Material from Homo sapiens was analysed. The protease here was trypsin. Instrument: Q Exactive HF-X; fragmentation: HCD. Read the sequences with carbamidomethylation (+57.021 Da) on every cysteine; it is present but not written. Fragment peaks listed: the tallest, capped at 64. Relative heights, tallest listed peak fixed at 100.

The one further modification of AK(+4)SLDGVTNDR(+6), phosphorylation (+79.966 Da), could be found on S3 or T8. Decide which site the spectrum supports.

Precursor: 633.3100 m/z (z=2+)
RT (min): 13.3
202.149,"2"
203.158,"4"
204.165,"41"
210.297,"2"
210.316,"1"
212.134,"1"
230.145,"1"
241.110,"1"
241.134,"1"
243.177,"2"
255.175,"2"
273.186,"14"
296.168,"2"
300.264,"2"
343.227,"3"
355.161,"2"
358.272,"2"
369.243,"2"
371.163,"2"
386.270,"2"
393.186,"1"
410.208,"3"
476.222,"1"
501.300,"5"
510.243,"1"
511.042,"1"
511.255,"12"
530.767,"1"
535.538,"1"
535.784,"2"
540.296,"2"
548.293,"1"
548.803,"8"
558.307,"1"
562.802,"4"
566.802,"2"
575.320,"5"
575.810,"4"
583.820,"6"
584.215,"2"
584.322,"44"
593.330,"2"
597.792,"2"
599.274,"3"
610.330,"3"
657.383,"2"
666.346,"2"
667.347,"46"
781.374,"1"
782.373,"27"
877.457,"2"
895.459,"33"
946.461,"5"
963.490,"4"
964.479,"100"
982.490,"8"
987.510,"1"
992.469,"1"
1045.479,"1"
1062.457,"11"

S3 is the modified position, so the peptide reads AK(+4)S(ph)LDGVTNDR(+6). The observation of y6 at 667.347, y7 at 782.373 and y8 at 895.459 is consistent with S3 and inconsistent with T8.

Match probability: 99%
Explained peaks: b2 (204.165), b3-H3PO4 (273.186), y2 (296.168), b3 (371.163), b4-H3PO4 (386.270), y3-NH3 (393.186), y3 (410.208), b5-H3PO4 (501.300), y4 (511.255), y10-H3PO4²⁺ (548.803), precursor-H3PO4²⁺ (584.322), y10²⁺ (597.792), b5 (599.274), y5 (610.330), b7-H3PO4 (657.383), y6 (667.347), y7 (782.373), y8 (895.459), y9-H3PO4 (964.479), b10-H3PO4 (987.510), y9 (1062.457)